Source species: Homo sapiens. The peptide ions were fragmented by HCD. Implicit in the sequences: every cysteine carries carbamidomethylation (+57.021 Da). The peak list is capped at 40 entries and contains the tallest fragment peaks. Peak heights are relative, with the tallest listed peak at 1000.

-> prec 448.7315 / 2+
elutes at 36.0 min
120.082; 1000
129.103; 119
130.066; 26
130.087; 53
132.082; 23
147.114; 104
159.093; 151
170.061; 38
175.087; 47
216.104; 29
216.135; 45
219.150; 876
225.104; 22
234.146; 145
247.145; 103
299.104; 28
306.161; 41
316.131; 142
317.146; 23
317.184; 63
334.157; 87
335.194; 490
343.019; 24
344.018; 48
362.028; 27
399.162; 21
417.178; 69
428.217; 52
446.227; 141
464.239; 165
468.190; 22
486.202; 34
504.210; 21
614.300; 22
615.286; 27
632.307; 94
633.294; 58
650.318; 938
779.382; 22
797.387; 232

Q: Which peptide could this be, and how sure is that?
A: VFWETSK
Conf.: firm

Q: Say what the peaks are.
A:
147.114: y_1 +K
234.146: y_2 +S
335.194: y_3 +T
464.239: y_4 +E
650.318: y_5 +W
797.387: y_6 +F
247.145: b_2 +VF
129.103: y_1-H2O
130.087: y_1-NH3
216.135: y_2-H2O
317.184: y_3-H2O
446.227: y_4-H2O
632.307: y_5-H2O
633.294: y_5-NH3
317.146: y_5-NH3++
779.382: y_6-H2O
219.150: a_2
306.161: FW-CO internal
316.131: WE internal
334.157: FW internal
417.178: WET internal
504.210: WETS internal
120.082: imm(F)
159.093: imm(W)

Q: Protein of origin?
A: Raftlin-2 (RFTN2, Q52LD8), residues 303 to 309.